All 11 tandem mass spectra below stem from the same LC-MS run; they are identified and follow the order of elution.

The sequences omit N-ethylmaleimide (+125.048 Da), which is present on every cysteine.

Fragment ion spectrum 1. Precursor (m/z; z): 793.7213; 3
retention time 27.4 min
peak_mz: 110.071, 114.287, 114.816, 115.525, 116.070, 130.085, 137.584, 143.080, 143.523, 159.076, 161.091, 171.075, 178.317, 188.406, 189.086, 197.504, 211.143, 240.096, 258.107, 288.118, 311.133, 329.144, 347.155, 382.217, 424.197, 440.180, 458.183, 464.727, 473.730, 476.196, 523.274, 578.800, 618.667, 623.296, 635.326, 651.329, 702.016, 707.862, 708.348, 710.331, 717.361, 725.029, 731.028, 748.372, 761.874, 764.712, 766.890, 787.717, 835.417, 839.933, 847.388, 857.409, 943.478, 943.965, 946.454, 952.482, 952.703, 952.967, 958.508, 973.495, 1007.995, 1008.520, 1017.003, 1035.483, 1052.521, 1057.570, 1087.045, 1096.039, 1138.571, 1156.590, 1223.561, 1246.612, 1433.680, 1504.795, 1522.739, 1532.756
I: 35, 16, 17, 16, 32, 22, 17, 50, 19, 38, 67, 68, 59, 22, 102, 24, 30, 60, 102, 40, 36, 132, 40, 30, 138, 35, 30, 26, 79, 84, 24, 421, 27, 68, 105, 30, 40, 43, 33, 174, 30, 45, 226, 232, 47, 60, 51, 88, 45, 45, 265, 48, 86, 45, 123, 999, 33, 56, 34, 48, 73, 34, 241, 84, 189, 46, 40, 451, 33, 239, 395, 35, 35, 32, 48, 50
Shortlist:
1) STSAEPQRPGPDPLVHSSNSSTK, 0.99
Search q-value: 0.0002
Taxon: Rhodotorula toruloides
Precursor neutral mass: 2378.142 Da
Residues the ladder does not order: P6-Q7, P9-D12, P13-L14, S18-K23
Annotation: 623.296 is y6, 710.331 is y7, 847.388 is y8, 424.197 is y8^2, 946.454 is y9, 473.730 is y9^2, 1156.590 is y11, 578.800 is y11^2, 1522.739 is y15, 761.874 is y15^2, 839.933 is y16^2, 952.482 is y18^2, 1017.003 is y19^2, 1052.521 is y20^2, 702.016 is y20^3, 1096.039 is y21^2, 731.028 is y21^3, 764.712 is y22^3, 189.086 is b2, 347.155 is b4, 476.196 is b5, 857.409 is b8, 1223.561 is b12, 1433.680 is b14, 717.361 is b14^2, 1532.756 is b15, 766.890 is b15^2, 835.417 is b16^2, 130.085 is y1-NH3, 116.070 is y2-NH3^2, 464.727 is y9-H2O^2, 1138.571 is y11-H2O, 943.478 is y18-H2O^2, 943.965 is y18-NH3^2, 1007.995 is y19-H2O^2, 1087.045 is y21-H2O^2, 171.075 is b2-H2O, 258.107 is b3-H2O, 329.144 is b4-H2O, 458.183 is b5-H2O, 708.348 is b14-H2O^2, 161.091 is a2, 787.717 is precursor-H2O^3, 159.076 is int(SA), 211.143 is int(PL), 288.118 is int(SAE), 382.217 is int(PQR), 110.071 is immonium H

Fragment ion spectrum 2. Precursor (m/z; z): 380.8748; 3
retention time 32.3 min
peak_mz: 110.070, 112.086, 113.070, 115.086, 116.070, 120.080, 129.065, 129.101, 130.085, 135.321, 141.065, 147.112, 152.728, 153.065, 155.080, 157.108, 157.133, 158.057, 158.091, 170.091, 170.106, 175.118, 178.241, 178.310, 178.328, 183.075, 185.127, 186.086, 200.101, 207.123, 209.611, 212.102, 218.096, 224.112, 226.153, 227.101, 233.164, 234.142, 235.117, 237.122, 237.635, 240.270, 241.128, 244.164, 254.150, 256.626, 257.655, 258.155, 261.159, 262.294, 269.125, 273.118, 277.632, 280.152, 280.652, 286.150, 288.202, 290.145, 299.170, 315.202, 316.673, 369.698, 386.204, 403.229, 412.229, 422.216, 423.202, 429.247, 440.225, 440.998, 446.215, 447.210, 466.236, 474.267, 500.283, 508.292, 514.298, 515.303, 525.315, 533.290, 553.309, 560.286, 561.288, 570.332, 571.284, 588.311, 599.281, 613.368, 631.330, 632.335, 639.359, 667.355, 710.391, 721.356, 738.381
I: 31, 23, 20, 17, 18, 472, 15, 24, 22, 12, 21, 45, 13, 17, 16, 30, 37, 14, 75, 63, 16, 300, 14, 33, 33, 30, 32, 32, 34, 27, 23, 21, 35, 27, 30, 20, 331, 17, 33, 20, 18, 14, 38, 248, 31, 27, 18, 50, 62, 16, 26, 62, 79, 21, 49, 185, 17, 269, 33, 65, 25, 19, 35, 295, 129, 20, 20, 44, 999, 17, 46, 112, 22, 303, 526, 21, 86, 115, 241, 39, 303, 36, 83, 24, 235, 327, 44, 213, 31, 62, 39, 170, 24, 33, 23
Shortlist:
1) REPGLNALDR, 0.99
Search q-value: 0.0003
Taxon: Rhodotorula toruloides
Precursor neutral mass: 1139.603 Da
Residues the ladder does not order: R1-E2, P3-G4
Annotation: 175.118 is y1, 290.145 is y2, 403.229 is y3, 474.267 is y4, 237.635 is y4^2, 588.311 is y5, 286.150 is b2, 440.225 is b4, 553.309 is b5, 667.355 is b6, 738.381 is b7, 369.698 is b7^2, 157.108 is y1-H2O, 158.091 is y1-NH3, 273.118 is y2-NH3, 386.204 is y3-NH3, 571.284 is y5-NH3, 269.125 is b2-NH3, 422.216 is b4-H2O, 423.202 is b4-NH3, 212.102 is b4-NH3^2, 721.356 is b7-NH3, 258.155 is a2, 412.229 is a4, 525.315 is a5, 639.359 is a6, 710.391 is a7, 155.080 is int(PG), 157.133 is int(AL-CO), 185.127 is int(AL), 186.086 is int(NA), 227.101 is int(EP), 299.170 is int(LNA), 112.086 is immonium R-NH3

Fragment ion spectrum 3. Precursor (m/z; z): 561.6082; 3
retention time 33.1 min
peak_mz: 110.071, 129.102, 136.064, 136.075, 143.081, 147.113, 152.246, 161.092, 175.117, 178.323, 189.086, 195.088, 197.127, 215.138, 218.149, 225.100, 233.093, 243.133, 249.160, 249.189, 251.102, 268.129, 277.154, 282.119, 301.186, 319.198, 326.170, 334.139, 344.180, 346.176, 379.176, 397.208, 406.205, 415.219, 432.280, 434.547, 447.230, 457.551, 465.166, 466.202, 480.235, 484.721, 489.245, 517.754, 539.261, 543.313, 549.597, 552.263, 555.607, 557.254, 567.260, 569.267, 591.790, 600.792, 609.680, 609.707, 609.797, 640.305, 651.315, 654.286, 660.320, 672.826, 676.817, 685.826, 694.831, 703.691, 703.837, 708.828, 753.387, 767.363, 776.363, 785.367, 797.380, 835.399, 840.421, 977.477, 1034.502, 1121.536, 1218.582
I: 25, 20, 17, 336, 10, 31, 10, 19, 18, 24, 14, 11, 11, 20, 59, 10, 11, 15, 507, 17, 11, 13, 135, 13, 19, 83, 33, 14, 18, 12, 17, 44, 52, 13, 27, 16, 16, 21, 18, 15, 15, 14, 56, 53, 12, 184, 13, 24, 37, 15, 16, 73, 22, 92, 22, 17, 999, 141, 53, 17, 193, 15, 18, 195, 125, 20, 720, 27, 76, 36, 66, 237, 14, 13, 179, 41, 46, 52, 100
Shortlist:
1) LYSTPSGHSIAYGSSR, 0.99
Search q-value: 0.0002
Precursor neutral mass: 1681.803 Da
Residues the ladder does not order: G13-S15
Annotation: 175.117 is y1, 406.205 is y4, 569.267 is y5, 640.305 is y6, 753.387 is y7, 840.421 is y8, 977.477 is y9, 489.245 is y9^2, 1034.502 is y10, 517.754 is y10^2, 1121.536 is y11, 1218.582 is y12, 609.797 is y12^2, 660.320 is y13^2, 703.837 is y14^2, 785.367 is y15^2, 277.154 is b2, 480.235 is y9-H2O^2, 552.263 is y11-H2O^2, 600.792 is y12-H2O^2, 651.315 is y13-H2O^2, 694.831 is y14-H2O^2, 776.363 is y15-H2O^2, 346.176 is b3-H2O, 249.160 is a2, 555.607 is precursor-H2O^3, 161.092 is int(ST-CO), 189.086 is int(ST), 195.088 is int(GH), 225.100 is int(HS), 233.093 is int(YS-H2O), 251.102 is int(YS), 282.119 is int(SGH), 379.176 is int(PSGH), 466.202 is int(PSGHS), 110.071 is immonium H, 136.075 is immonium Y

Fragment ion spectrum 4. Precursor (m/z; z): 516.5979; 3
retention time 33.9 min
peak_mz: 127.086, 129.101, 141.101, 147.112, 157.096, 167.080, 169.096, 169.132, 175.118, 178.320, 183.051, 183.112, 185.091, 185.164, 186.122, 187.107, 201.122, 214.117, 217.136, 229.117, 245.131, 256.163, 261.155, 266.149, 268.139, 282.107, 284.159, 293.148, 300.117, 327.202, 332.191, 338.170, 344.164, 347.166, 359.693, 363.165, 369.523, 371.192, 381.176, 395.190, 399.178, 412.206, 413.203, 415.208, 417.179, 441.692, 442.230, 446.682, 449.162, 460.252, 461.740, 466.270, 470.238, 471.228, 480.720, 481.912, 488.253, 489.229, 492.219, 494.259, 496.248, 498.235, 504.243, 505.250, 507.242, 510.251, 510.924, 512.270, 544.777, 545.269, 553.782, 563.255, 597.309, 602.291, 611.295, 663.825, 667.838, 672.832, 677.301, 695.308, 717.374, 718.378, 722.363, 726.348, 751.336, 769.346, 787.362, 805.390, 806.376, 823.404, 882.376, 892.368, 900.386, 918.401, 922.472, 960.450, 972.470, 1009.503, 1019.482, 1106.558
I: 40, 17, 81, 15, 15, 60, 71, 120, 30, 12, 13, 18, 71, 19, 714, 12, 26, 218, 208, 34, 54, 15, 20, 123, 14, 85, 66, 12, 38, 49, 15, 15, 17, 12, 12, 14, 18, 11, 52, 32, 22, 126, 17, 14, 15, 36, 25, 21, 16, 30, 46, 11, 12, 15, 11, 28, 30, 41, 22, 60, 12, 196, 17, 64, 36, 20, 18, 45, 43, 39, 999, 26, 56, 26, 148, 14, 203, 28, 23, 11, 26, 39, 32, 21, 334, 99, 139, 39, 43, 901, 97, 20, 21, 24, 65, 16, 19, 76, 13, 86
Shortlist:
1) NVLDPSVPEHQANK, 0.99
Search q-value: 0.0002
Precursor neutral mass: 1546.772 Da
Residues the ladder does not order: none
Annotation: 147.112 is y1, 261.155 is y2, 332.191 is y3, 460.252 is y4, 597.309 is y5, 726.348 is y6, 823.404 is y7, 412.206 is y7^2, 922.472 is y8, 461.740 is y8^2, 1009.503 is y9, 1106.558 is y10, 553.782 is y10^2, 611.295 is y11^2, 667.838 is y12^2, 717.374 is y13^2, 214.117 is b2, 327.202 is b3, 442.230 is b4, 129.101 is y1-H2O, 805.390 is y7-H2O, 806.376 is y7-NH3, 496.248 is y9-H2O^2, 545.269 is y10-NH3^2, 602.291 is y11-H2O^2, 186.122 is a2, 510.924 is precursor-NH3^3, 157.096 is int(PS-CO), 167.080 is int(PS-H2O), 169.096 is int(SV-H2O), 185.091 is int(PS), 187.107 is int(SV), 201.122 is int(LD-CO), 229.117 is int(LD), 266.149 is int(PSV-H2O), 282.107 is int(DPS-H2O), 284.159 is int(PSV), 300.117 is int(DPS), 413.203 is int(LDPS), 492.219 is int(PEHQ), 510.251 is int(PSVPE), 563.255 is int(PEHQA), 677.301 is int(PEHQAN)

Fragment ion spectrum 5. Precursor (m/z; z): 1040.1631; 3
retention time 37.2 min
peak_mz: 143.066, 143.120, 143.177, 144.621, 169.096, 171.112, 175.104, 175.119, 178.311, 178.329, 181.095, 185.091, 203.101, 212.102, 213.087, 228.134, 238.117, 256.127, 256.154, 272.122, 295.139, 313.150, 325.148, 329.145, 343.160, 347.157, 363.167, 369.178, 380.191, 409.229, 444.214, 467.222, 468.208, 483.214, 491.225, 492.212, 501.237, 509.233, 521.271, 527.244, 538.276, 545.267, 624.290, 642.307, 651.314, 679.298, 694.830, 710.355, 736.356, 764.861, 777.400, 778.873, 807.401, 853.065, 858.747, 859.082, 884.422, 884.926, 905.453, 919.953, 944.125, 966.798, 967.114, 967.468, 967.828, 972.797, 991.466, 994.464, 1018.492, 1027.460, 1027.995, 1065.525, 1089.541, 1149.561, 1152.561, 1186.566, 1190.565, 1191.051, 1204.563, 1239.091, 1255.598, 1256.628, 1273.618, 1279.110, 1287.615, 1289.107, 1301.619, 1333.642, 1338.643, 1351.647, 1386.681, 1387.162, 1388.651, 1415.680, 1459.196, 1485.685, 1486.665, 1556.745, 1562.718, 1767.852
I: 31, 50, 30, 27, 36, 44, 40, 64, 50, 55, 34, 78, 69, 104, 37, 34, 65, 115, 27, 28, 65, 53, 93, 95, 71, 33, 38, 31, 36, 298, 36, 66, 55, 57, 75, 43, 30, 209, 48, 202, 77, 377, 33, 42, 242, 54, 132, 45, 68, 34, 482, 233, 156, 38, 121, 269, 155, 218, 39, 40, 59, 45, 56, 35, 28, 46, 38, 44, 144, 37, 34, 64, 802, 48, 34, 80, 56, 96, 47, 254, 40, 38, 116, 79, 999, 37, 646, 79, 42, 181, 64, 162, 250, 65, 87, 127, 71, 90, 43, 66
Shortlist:
1) TTSGPTPPPSAASQAPNPASPDPSQPAAEPHR, 0.99
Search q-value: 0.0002
Taxon: Rhodotorula toruloides
Precursor neutral mass: 3117.467 Da
Residues the ladder does not order: S3-G4, P9-A12, P16-N17, P18-A19, P23-S24, P26-A28, P30-H31
Annotation: 175.119 is y1, 409.229 is y3, 538.276 is y4, 777.400 is y7, 905.453 is y8, 1089.541 is y10, 1204.563 is y11, 1301.619 is y12, 651.314 is y12^2, 1388.651 is y13, 694.830 is y13^2, 1556.745 is y15, 778.873 is y15^2, 1767.852 is y17, 884.422 is y17^2, 919.953 is y18^2, 1190.565 is y24^2, 1239.091 is y25^2, 1287.615 is y26^2, 1386.681 is y28^2, 972.797 is y30^3, 203.101 is b2, 347.157 is b4, 444.214 is b5, 642.307 is b7, 1065.525 is b12, 1152.561 is b13, 1351.647 is b15, 1186.566 is y11-H2O, 1018.492 is y20-H2O^2, 1279.110 is y26-NH3^2, 185.091 is b2-H2O, 272.122 is b3-H2O, 329.145 is b4-H2O, 527.244 is b6-H2O, 624.290 is b7-H2O, 1333.642 is b15-H2O, 175.104 is a2, 169.096 is int(AP), 212.102 is int(PN), 213.087 is int(PD), 238.117 is int(GPT-H2O), 256.127 is int(GPT), 295.139 is int(PSQ-H2O), 313.150 is int(PSQ), 343.160 is int(TSGP), 369.178 is int(PAAE), 380.191 is int(APNP), 467.222 is int(PNPAS), 468.208 is int(PASPD), 521.271 is int(PPPSAA), 884.926 is y17^2 iso1

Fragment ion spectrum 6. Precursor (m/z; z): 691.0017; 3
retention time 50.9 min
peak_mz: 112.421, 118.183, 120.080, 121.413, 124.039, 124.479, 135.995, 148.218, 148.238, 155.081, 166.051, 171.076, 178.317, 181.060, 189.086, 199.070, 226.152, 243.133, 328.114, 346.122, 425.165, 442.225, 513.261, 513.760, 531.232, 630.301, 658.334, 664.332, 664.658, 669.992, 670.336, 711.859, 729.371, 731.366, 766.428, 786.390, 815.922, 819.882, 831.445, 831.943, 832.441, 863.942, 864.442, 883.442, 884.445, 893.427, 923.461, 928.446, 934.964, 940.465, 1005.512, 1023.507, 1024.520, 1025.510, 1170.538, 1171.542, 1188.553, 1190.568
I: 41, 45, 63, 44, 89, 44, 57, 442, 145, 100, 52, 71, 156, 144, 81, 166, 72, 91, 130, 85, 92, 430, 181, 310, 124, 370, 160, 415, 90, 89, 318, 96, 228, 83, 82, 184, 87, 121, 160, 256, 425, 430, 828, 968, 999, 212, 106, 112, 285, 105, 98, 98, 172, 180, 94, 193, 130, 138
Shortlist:
1) ESEPIRVETM[Oxidation]PGVVCQR, 0.90
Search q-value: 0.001
Precursor neutral mass: 2069.983 Da
Residues the ladder does not order: E1-E3, P4-E8, T9-M10, C15-R17
Annotation: 531.232 is y3, 630.301 is y4, 729.371 is y5, 786.390 is y6, 883.442 is y7, 442.225 is y7^2, 346.122 is b3, 940.465 is b8, 1188.553 is b10, 199.070 is b2-H2O, 328.114 is b3-H2O, 425.165 is b4-H2O, 1023.507 is b9-H2O, 1170.538 is b10-H2O, 189.086 is a2, 884.445 is y7 iso1

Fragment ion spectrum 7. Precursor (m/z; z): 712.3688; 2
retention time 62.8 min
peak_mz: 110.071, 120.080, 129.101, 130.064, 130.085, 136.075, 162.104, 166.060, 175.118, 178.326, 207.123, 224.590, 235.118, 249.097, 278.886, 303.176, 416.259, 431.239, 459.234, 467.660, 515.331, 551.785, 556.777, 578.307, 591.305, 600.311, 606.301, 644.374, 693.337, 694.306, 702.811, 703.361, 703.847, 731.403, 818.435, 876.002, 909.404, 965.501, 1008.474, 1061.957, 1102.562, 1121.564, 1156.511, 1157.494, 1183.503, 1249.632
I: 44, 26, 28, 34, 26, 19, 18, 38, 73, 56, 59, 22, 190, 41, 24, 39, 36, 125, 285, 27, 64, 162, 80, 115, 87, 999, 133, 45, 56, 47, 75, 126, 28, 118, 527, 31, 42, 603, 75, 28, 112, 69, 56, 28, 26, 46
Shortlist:
1) [Gln->pyro-Glu]-QIPHFSSEVIQR, 0.99
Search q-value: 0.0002
Precursor neutral mass: 1422.723 Da
Residues the ladder does not order: Q1-I2
Annotation: 175.118 is y1, 303.176 is y2, 416.259 is y3, 515.331 is y4, 644.374 is y5, 731.403 is y6, 818.435 is y7, 965.501 is y8, 1102.562 is y9, 551.785 is y9^2, 600.311 is y10^2, 459.234 is b4, 606.301 is b5, 693.337 is b6, 909.404 is b8, 1008.474 is b9, 1121.564 is b10, 1249.632 is b11, 591.305 is y10-H2O^2, 431.239 is a4, 578.307 is a5, 703.361 is precursor-H2O^2, 703.847 is precursor-NH3^2, 207.123 is int(PH-CO), 235.118 is int(PH), 110.071 is immonium H, 120.080 is immonium F

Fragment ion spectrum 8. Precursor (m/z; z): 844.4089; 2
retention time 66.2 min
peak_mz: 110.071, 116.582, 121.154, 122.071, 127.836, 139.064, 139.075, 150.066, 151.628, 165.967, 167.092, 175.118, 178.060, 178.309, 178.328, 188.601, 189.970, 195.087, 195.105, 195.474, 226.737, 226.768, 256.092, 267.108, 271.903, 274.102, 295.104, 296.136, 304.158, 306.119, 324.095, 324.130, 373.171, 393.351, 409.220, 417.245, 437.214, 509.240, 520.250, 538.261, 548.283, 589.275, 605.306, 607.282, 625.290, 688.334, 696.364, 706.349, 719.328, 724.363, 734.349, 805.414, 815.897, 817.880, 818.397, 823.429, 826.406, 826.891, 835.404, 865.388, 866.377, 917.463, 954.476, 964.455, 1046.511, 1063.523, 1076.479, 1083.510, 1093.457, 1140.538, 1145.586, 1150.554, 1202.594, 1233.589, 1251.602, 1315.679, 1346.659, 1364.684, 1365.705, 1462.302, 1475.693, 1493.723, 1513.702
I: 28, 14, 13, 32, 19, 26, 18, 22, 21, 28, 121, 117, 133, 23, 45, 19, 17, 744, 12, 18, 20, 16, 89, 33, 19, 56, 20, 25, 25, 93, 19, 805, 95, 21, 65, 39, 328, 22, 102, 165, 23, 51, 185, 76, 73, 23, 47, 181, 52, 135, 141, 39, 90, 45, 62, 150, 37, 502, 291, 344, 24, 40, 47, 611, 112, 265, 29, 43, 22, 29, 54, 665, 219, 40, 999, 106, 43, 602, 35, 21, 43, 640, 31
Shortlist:
1) GHELTSVVMEGMLER, 0.99
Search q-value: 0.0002
Precursor neutral mass: 1686.803 Da
Residues the ladder does not order: none
Annotation: 175.118 is y1, 304.158 is y2, 417.245 is y3, 548.283 is y4, 605.306 is y5, 734.349 is y6, 865.388 is y7, 964.455 is y8, 1063.523 is y9, 1150.554 is y10, 1251.602 is y11, 1364.684 is y12, 1493.723 is y13, 815.897 is y14^2, 195.087 is b2, 324.130 is b3, 437.214 is b4, 538.261 is b5, 625.290 is b6, 724.363 is b7, 823.429 is b8, 954.476 is b9, 1083.510 is b10, 1140.538 is b11, 1513.702 is b14, 1233.589 is y11-H2O, 306.119 is b3-H2O, 520.250 is b5-H2O, 607.282 is b6-H2O, 706.349 is b7-H2O, 805.414 is b8-H2O, 167.092 is a2, 296.136 is a3, 409.220 is a4, 696.364 is a7, 835.404 is precursor-H2O^2, 267.108 is int(HE), 110.071 is immonium H

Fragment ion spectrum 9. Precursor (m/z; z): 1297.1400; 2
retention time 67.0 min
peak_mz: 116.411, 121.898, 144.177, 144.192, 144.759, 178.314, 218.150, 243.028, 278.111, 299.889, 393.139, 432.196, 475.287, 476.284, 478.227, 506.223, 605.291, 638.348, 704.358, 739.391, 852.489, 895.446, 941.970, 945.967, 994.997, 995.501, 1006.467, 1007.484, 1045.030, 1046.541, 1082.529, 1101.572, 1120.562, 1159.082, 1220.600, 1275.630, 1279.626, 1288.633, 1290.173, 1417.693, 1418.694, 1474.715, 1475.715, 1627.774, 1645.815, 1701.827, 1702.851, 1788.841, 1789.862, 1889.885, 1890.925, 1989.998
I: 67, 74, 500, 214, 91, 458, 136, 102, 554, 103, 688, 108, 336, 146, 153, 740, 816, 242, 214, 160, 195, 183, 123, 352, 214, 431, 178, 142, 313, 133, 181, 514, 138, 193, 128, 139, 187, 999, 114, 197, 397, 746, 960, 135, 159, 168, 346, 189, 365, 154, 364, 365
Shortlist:
1) NYDLVVTSGGIGPTHDDITYGSIAK, 0.99
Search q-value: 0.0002
Taxon: Rhodotorula toruloides
Precursor neutral mass: 2592.265 Da
Residues the ladder does not order: N1-Y2, T7-S8, P13-H15, G21-I23, A24-K25
Annotation: 218.150 is y2, 475.287 is y5, 638.348 is y6, 739.391 is y7, 852.489 is y8, 1082.529 is y10, 1417.693 is y13, 1474.715 is y14, 1701.827 is y17, 994.997 is y20^2, 278.111 is b2, 393.139 is b3, 506.223 is b4, 605.291 is b5, 704.358 is b6, 1006.467 is b10, 1627.774 is y16-NH3, 478.227 is a4, 1288.633 is precursor-NH3^2, 995.501 is y20^2 iso1, 1475.715 is y14 iso1

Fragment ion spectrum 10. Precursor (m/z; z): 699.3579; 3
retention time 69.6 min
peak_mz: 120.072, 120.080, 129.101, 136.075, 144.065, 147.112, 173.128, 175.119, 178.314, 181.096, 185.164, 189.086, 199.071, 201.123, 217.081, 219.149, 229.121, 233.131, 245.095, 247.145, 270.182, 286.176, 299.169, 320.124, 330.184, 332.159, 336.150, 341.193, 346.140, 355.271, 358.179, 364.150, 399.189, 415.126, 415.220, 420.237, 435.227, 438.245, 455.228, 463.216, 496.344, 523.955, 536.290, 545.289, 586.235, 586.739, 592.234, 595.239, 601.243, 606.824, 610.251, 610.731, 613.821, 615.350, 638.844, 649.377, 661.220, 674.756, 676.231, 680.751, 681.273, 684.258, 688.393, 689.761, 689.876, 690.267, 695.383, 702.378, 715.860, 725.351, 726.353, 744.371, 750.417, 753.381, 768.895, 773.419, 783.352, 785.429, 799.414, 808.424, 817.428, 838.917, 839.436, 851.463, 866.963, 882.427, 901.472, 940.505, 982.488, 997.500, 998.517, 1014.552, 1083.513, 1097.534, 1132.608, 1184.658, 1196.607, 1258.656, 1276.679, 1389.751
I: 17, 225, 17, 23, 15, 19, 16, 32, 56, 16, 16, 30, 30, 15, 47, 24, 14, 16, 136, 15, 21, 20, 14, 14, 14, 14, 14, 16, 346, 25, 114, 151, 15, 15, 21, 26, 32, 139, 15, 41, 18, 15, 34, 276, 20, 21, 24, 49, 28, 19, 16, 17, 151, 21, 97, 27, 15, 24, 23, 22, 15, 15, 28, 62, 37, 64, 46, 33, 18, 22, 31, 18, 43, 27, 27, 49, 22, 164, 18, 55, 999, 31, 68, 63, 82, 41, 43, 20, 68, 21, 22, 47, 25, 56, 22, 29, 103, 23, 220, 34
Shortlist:
1) DTFVPM[Oxidation]IPSYIQHIPHGK, 0.99
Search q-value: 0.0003
Precursor neutral mass: 2095.052 Da
Residues the ladder does not order: D1-T2, P8-Q12, H13-I14, H16-G17
Annotation: 147.112 is y1, 341.193 is y3, 438.245 is y4, 688.393 is y6, 1276.679 is y11, 638.844 is y11^2, 1389.751 is y12, 695.383 is y12^2, 768.895 is y13^2, 817.428 is y14^2, 866.963 is y15^2, 940.505 is y16^2, 217.081 is b2, 364.150 is b3, 463.216 is b4, 129.101 is y1-H2O, 420.237 is y4-H2O, 799.414 is y7-NH3, 1258.656 is y11-H2O, 785.429 is y14-CH4SO^2, 808.424 is y14-H2O^2, 199.071 is b2-H2O, 346.140 is b3-H2O, 189.086 is a2, 336.150 is a3, 219.149 is int(FV-CO), 245.095 is int(PM[Oxidation]), 247.145 is int(FV), 358.179 is int(PM[Oxidation]I), 726.353 is int(PSYIQH), 120.080 is immonium F, 136.075 is immonium Y

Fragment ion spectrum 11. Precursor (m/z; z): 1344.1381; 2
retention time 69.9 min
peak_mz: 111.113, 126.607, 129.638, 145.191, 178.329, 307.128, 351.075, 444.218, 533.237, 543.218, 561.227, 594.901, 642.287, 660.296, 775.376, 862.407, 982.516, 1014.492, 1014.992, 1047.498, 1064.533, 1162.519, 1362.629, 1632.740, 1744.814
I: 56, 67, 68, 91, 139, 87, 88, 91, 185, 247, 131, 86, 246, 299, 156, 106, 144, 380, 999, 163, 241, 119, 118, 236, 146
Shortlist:
1) SETGWVPSVIGGGVQADANSPEM[Oxidation]VQR, 0.90
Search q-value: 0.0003
Precursor neutral mass: 2686.262 Da
Residues the ladder does not order: S1-W5, P7-V9, I10-A16, A18-N19, P21-R26
Annotation: 775.376 is y6, 862.407 is y7, 1047.498 is y9, 1162.519 is y10, 1744.814 is y17, 1014.492 is y20^2, 561.227 is b5, 660.296 is b6, 543.218 is b5-H2O, 642.287 is b6-H2O, 533.237 is a5

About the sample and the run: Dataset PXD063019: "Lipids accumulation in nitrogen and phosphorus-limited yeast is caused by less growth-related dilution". The study covers Yarrowia lipolytica and Rhodotorula toruloides. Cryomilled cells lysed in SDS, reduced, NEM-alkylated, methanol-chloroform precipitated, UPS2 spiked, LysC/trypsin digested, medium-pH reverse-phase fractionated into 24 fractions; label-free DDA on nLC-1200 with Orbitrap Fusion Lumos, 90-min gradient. Recorded for this sample: strain: IFO0880; material: cells; method: label-free data-dependent acquisition, Orbitrap Fusion Lumos. Proteolysis: trypsin. Fragmentation by HCD.